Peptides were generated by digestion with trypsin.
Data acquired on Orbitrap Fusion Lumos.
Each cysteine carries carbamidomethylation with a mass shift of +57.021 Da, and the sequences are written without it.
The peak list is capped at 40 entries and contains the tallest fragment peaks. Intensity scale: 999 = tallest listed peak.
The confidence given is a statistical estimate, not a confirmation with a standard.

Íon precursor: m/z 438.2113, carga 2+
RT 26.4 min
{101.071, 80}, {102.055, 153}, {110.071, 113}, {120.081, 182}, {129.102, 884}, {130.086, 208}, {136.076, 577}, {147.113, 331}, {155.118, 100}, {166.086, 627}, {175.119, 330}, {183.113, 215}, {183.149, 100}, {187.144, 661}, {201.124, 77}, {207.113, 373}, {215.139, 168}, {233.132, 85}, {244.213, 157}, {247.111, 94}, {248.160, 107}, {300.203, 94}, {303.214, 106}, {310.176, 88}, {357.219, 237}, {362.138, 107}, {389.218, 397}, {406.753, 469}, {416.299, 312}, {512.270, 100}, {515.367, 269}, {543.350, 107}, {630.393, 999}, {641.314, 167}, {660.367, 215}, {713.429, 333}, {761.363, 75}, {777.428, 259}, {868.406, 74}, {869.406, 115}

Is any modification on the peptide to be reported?
No, there is none to report.

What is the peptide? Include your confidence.
AYETYTK
Estimated probability: 0.95

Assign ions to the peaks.
- 147.113: y1
- 248.160: y2
- 512.270: y4
- 641.314: y5
- 129.102: y1-H2O
- 130.086: y1-NH3
- 207.113: a2
- 102.055: immonium E
- 136.076: immonium Y
Probably co-isolated: VM[Oxidation]DVLKR [z=2] - y1 175.119, b2 247.111, y2 303.214, b3 362.138, y3 416.299, y4 515.367, y5 630.393, y6 777.428